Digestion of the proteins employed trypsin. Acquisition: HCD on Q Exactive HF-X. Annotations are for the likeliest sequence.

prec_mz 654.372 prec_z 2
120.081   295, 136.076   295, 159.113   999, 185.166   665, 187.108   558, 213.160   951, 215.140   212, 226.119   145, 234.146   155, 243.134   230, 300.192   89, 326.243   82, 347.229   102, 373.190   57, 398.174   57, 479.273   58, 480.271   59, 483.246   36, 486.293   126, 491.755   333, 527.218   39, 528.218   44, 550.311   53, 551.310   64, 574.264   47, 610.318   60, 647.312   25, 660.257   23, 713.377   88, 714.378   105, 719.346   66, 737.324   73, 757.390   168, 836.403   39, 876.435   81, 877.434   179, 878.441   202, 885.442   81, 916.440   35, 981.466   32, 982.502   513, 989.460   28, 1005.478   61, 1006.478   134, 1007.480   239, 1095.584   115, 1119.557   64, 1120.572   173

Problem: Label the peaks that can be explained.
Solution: y5+ (610.318), y6+ (757.390), y7+ (885.442), y8+ (982.502), y8++ (491.755), y9+ (1095.584), b2+ (213.160), b3+ (326.243), y8-NH3++ (483.246), a2+ (185.166), internal PQ (226.119), internal PQF (373.190), internal PQFSN (574.264), internal PQFSNY (737.324), immonium F (120.081), immonium Y (136.076)

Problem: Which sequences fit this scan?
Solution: IVLPQFSNYVK (prob. 99%)

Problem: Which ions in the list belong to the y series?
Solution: y5, y6, y7, y8 and y9.

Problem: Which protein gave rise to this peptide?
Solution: Inner membrane complex protein (PF3D7_1345600, A0A5K1K8Y1), residues 354 to 364.

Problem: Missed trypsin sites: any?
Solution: Missed sites: 0.

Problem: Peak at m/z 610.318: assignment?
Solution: m/z: 610.318 | Ion: y5+ | Description: the last 5 residues (SNYVK), charge 1+